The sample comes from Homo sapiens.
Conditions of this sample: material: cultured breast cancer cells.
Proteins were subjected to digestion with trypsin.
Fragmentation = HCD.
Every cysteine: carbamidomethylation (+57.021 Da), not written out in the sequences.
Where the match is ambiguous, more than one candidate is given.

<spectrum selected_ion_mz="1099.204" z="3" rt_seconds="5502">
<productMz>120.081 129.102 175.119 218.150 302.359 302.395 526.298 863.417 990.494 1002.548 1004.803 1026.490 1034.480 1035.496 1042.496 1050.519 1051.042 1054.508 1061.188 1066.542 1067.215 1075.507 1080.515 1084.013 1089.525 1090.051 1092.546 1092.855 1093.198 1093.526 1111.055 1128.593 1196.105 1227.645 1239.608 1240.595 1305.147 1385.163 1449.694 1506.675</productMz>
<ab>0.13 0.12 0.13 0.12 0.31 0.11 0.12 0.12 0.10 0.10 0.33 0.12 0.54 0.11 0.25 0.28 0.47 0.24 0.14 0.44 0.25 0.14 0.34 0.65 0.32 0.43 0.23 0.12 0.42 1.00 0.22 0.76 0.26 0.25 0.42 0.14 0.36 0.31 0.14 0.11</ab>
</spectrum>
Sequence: LGLNQCMSGIINHEAYHEVPYTTSFTLAK via the M+1 peak - 0.90
Mods: only the fixed ones
Formula: C146H224N38O45S2
Monoisotopic mass: 3293.5849 Da
Bonds covered: 9 of 28
Taxon: Homo sapiens
Order not shown by the fragments: L1-Q5, G9-I10, N12-E18, P20-L27, A28-K29
Labelled peaks: 218.150 (y2); 1128.593 (y10); 1227.645 (y11); 1054.508 (y18^2); 1111.055 (y19^2); 1196.105 (y21^2); 1239.608 (y22^2); 1305.147 (y23^2); 1385.163 (y24^2); 526.298 (b5); 1034.480 (b18^2); 1084.013 (b19^2); 129.102 (y1-H2O); 1075.507 (b19-NH3^2); 1092.855 (p-H2O^3); 1093.198 (p-NH3^3); 120.081 (immonium F); 1093.526 (p-NH3^3 M+1)